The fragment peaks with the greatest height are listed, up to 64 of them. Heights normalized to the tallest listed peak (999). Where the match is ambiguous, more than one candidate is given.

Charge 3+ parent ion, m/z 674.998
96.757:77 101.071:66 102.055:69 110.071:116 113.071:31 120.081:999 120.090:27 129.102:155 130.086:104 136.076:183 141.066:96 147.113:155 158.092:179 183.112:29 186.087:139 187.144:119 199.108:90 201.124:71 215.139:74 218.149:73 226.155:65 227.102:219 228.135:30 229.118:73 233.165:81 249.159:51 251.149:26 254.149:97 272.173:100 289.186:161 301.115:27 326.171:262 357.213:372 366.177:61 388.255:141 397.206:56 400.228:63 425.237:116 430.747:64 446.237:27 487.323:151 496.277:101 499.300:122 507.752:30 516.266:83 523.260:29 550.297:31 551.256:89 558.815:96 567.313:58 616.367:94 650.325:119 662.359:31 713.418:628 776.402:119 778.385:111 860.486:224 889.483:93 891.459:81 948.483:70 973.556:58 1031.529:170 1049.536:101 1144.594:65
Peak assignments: {"y2 +PR": 272.173, "y3 +Q": 400.228, "y4 +V": 499.300, "y5 +Y": 662.359, "y6 +N": 776.402, "y7 +L": 889.483, "b2 +ID": 229.118, "y1-NH3": 158.092, "y9-H2O²⁺": 550.297, "a2": 201.124, "Q immonium": 101.071, "E immonium": 102.055, "F immonium": 120.081, "Y immonium": 136.076}
Leading candidate: IDFSEDAQEVLNYVQPR, 90%
Theoretical neutral mass: 2021.9694 Da
Intensity explained: 29%
Bonds covered: 7 of 16
Protein: STI1 domain-containing protein (TRIADDRAFT_37729, B3RY90)
Location: 216-232
Neutral mass: 2021.972 Da
Looks chimeric with: NADLHVQLGTLFPEVVAAK/3 at m/z 674.71, with y1 147.113, b2 186.087, y2 218.149, y3 289.186, b3 301.115, y4 388.255, y5 487.323, b5 551.256, y6 616.367, b6 650.325, y7 713.418, b7 778.385, y8 860.486, b9 948.483, b10 1049.536

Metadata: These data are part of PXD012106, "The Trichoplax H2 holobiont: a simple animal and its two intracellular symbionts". Taxonomy: Trichoplax sp. H2. Experimental condition: material: whole animals. Protein cleavage by trypsin. The mass spectrometer used was Q Exactive, with HCD as the fragmentation method.